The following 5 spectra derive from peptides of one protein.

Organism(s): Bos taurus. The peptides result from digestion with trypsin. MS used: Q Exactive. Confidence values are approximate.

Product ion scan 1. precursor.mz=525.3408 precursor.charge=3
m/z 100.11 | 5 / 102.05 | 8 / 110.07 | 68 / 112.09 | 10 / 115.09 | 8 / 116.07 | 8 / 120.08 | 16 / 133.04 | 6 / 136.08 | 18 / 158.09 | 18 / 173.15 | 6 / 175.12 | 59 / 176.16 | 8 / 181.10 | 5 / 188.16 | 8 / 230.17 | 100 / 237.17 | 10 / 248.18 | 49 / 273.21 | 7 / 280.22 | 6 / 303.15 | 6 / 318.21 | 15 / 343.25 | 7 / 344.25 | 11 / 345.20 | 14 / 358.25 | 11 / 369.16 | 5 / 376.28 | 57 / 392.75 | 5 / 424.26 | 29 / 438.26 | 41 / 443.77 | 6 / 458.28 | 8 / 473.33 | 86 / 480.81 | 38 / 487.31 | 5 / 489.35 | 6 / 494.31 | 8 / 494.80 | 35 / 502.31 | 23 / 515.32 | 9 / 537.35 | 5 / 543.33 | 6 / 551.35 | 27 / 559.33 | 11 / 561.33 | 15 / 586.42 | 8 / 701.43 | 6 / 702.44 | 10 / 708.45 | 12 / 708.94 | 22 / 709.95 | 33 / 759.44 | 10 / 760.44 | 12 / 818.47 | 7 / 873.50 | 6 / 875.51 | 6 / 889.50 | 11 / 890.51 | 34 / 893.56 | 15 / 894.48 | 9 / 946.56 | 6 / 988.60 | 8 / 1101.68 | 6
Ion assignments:
376.28 → y1 +K(+229.16)
473.33 → y2 +P
237.17 → y2++
586.42 → y3 +L
358.25 → b3++ +(+229.16)-K(+229.16)GA
875.51 → b4 +C(+57.02)
438.26 → b4++
988.60 → b5 +L
494.80 → b5++
1101.68 → b6 +L
551.35 → b6++
133.04 → immonium C(cam)
230.17 → cleaved tag
Rank 1: (+229.16)-K(+229.16)GAC(+57.02)LLPK(+229.16) (confidence 0.95)

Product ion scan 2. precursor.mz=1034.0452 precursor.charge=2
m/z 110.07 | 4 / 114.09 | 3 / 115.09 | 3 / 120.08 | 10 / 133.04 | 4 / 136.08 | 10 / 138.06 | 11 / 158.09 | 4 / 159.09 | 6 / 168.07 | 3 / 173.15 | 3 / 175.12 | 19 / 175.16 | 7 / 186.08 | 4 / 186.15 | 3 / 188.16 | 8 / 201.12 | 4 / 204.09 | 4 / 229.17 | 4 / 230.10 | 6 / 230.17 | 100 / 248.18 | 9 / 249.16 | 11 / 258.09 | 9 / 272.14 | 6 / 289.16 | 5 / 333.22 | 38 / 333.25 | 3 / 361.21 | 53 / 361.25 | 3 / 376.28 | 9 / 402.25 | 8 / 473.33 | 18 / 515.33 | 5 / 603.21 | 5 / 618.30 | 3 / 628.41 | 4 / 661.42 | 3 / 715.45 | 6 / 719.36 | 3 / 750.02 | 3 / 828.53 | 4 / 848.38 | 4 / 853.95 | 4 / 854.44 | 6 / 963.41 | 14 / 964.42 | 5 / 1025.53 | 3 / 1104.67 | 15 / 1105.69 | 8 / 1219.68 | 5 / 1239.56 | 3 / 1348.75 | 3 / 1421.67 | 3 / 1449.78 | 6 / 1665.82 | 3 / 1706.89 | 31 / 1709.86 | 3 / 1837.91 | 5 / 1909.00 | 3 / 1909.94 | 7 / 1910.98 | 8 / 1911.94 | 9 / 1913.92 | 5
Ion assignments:
402.25 → y3 +NRL
515.33 → y4 +L
628.41 → y5 +I
828.53 → y7 +SL
1104.67 → y9 +YL
1219.68 → y10 +D
1348.75 → y11 +E
1449.78 → y12 +T
1706.89 → y14 +PC(+57.02)
853.95 → y14++
361.21 → b1 +(+229.16)-M
618.30 → b3 +PC(+57.02)
848.38 → b5 +TE
963.41 → b6 +D
1239.56 → b8 +YL
1665.82 → b12
114.09 → y1-H2O
1421.67 → b10-H2O
333.22 → a1
1025.53 → precursor-NH3++
603.21 → int. PC(+57.02)TED
133.04 → immonium C(cam)
136.08 → immonium Y
230.17 → cleaved tag
854.44 → y14++ isotope
Rank 1: (+229.16)-MPC(+57.02)TEDYLSLILNRL (confidence 0.98)

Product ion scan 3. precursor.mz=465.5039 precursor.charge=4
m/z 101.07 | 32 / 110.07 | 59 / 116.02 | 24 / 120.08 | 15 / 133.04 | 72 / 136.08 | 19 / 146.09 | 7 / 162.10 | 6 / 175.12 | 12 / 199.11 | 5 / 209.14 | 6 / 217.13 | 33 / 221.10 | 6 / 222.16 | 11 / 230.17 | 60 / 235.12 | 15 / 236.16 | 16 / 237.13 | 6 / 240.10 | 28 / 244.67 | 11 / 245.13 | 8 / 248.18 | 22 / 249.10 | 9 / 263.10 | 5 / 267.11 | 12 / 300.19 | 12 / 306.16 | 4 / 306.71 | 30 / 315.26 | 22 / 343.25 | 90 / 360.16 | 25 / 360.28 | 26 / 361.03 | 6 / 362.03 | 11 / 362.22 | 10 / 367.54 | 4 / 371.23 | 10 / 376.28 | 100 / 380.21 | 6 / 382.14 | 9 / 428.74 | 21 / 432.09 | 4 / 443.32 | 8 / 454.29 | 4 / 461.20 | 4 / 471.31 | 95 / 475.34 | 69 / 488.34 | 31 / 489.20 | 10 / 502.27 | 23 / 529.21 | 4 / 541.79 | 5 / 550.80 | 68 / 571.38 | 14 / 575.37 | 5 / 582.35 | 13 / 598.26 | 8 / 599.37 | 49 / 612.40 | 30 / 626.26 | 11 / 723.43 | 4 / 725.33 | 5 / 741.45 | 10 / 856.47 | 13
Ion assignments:
376.28 → y1 +K(+229.16)
475.34 → y2 +V
612.40 → y3 +H
306.71 → y3++
741.45 → y4 +E
371.23 → y4++
856.47 → y5 +D
428.74 → y5++
502.27 → y6++ +F
550.80 → y7++ +P
367.54 → y7+++
343.25 → b1 +(+229.16)-L
471.31 → b2 +Q
599.37 → b3 +Q
362.22 → y4-H2O++
541.79 → y7-H2O++
454.29 → b2-NH3
582.35 → b3-NH3
315.26 → a1
443.32 → a2
571.38 → a3
209.14 → int. HV-CO
217.13 → int. PF-CO
237.13 → int. HV
245.13 → int. PF
249.10 → int. EH-H2O
263.10 → int. FD
267.11 → int. EH
360.16 → int. PFD
382.14 → int. DEH
489.20 → int. PFDE
529.21 → int. FDEH
626.26 → int. PFDEH
725.33 → int. PFDEHV
101.07 → immonium Q
110.07 → immonium H
120.08 → immonium F
133.04 → immonium C(cam)
230.17 → cleaved tag
Rank 1: (+229.16)-LQQC(+57.02)PFDEHVK(+229.16) (confidence 0.99)

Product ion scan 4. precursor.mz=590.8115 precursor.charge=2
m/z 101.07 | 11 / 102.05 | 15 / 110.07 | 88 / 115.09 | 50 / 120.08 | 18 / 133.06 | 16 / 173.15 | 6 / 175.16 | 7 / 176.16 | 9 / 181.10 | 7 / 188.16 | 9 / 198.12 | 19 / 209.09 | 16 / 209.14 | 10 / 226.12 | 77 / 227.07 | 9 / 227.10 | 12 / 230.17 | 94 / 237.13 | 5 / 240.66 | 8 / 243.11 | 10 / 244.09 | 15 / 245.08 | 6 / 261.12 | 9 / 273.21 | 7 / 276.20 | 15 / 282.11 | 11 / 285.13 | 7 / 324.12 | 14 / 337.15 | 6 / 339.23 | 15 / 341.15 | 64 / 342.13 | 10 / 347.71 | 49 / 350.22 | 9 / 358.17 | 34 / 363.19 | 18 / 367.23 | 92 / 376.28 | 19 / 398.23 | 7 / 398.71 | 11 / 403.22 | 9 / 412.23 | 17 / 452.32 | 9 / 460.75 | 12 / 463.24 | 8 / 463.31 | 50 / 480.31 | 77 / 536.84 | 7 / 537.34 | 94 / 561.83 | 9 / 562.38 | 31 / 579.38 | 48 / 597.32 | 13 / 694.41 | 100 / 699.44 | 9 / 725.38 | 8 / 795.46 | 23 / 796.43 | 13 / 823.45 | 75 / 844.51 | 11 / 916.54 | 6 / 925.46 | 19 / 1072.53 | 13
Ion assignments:
133.06 → y1 +N
261.12 → y2 +Q
358.17 → y3 +P
367.23 → b1 +(+229.16)-H
480.31 → b2 +L
579.38 → b3 +V
694.41 → b4 +D
347.71 → b4++
823.45 → b5 +E
412.23 → b5++
460.75 → b6++ +P
243.11 → y2-H2O
244.09 → y2-NH3
341.15 → y3-NH3
403.22 → b5-H2O++
339.23 → a1
452.32 → a2
795.46 → a5
198.12 → int. PQ-CO
209.09 → int. EP-H2O
226.12 → int. PQ
227.07 → int. DE-H2O
227.10 → int. EP
245.08 → int. DE
324.12 → int. DEP-H2O
342.13 → int. DEP
101.07 → immonium Q
102.05 → immonium E
110.07 → immonium H
230.17 → cleaved tag
Rank 1: (+229.16)-HLVDEPQN (confidence 0.99)

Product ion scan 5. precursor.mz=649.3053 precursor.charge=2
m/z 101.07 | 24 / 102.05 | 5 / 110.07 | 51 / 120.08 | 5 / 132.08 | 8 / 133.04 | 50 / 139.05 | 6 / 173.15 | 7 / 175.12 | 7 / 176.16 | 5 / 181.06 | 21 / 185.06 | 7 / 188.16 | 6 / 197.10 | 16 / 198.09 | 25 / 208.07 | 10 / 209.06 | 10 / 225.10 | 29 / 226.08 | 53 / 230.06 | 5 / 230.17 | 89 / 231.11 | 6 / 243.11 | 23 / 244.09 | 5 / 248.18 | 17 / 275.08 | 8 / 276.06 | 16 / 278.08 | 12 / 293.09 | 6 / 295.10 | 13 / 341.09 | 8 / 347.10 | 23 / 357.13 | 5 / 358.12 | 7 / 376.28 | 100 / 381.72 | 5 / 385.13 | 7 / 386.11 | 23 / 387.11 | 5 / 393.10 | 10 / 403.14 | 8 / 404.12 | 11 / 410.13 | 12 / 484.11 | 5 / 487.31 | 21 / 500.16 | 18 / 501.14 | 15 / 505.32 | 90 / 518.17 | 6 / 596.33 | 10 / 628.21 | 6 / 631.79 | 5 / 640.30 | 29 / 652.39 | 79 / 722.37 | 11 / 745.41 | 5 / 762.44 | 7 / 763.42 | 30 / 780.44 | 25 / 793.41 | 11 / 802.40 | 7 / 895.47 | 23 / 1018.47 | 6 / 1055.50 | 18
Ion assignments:
376.28 → y1 +K(+229.16)
505.32 → y2 +E
652.39 → y3 +F
780.44 → y4 +Q
895.47 → y5 +D
1055.50 → y6 +C(+57.02)
243.11 → b2 +QN
403.14 → b3 +C(+57.02)
518.17 → b4 +D
487.31 → y2-H2O
762.44 → y4-H2O
763.42 → y4-NH3
381.72 → y4-H2O++
225.10 → b2-H2O
226.08 → b2-NH3
385.13 → b3-H2O
386.11 → b3-NH3
500.16 → b4-H2O
501.14 → b4-NH3
628.21 → b5-H2O
101.07 → a1
640.30 → precursor-H2O++
244.09 → int. DQ
275.08 → int. NC(+57.02)
276.06 → int. C(+57.02)D
404.12 → int. C(+57.02)DQ
102.05 → immonium E
120.08 → immonium F
133.04 → immonium C(cam)
230.17 → cleaved tag
Rank 1: QNC(+57.02)DQFEK(+229.16) (confidence 0.99)

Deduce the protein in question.
Albumin (ALB, P02769).

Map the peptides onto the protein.
LQQCPFDEHVK (55-65), KGACLLPK (197-204), HLVDEPQN (402-409), QNCDQFEK (413-420), MPCTEDYLSLILNRL (469-483).

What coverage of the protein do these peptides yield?
Coverage by residue: 50 of 607 (8%).